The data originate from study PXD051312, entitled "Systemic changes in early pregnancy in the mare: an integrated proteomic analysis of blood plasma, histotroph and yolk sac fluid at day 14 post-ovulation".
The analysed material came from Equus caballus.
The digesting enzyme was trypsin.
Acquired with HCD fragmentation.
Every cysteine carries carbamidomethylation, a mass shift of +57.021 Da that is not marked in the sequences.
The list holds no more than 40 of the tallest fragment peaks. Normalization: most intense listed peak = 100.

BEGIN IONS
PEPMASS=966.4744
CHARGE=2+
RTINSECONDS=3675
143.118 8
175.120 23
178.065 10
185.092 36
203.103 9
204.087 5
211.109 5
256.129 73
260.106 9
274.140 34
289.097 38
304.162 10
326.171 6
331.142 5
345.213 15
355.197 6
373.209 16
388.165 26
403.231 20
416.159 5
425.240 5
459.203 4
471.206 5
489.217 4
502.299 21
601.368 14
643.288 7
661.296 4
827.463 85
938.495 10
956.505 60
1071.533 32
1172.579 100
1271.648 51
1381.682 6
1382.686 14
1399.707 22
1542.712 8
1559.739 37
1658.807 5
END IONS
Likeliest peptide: TTAVCQVTDEPEVVVER
Confidence in the match: 99%
Alternatives: -
Mods: only the fixed ones
Molecular formula: C80H134N22O31S
Precursor mass error: +1.9 ppm
Share of listed intensity explained: 94%
Bond coverage: 14 of 16
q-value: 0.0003
Organism: Equus caballus
Order not shown by the fragments: P11-E12
Annotation:
ion	m/z
y1	175.120
b2-18	185.092
b2	203.103
b3-18	256.129
VC internal	260.106
b3	274.140
CQ internal	289.097
y2	304.162
PEV internal	326.171
AVC internal	331.142
a4	345.213
b4-18	355.197
b4	373.209
VCQ internal	388.165
y3	403.231
PEVV internal	425.240
AVCQ internal	459.203
y4	502.299
y5	601.368
b6-18	643.288
b6	661.296
y7	827.463
y8-18	938.495
y8	956.505
y9	1071.533
y10	1172.579
y11	1271.648
y12-17	1382.686
y12	1399.707
y13-17	1542.712
y13	1559.739
y14	1658.807